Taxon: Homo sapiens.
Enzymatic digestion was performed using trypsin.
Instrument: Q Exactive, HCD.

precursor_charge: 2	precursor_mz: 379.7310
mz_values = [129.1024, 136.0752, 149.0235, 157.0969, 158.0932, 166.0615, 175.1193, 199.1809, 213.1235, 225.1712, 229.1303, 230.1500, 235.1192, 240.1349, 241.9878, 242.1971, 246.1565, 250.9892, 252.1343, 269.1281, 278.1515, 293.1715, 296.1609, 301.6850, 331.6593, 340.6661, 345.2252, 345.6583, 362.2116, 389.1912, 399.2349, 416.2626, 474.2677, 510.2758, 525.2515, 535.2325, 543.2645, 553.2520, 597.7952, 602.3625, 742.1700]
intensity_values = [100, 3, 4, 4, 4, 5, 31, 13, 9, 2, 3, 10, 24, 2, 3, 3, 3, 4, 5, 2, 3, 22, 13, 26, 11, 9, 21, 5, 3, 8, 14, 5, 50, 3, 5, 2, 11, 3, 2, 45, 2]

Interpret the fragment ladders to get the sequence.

The neutral mass calculated from the precursor m/z 379.7310 and charge 2+ is 757.447 Da.

In the y series, reading runs from the C-terminus and begins at water plus a proton (19.018):
y1 175.1193: +156.1015 = R
y2 246.1565: +71.0372 = A
y3 345.2252: +99.0687 = V
y4 474.2677: +129.0425 = E
y5 602.3625: +128.0948 = K
From the final y ion to the full peptide (MH+): 156.09 = a mass that would fit R, or G + V

Together the steps give {156.09}KEVAR, with each open stretch written as its mass.

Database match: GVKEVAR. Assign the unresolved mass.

156.09 = GV (calculated 156.090)
The peptide's calculated mass is 757.445 Da.

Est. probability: 98%
Assigned peaks: 129.1024 a2 | 474.2677 y4 | 602.3625 y5 | 175.1193 y1 | 301.6850 y5++ | 293.1715 y5-NH3++ | 345.2252 y3 | 157.0969 b2 | 158.0932 y1-NH3 | 229.1303 y2-NH3 | 246.1565 y2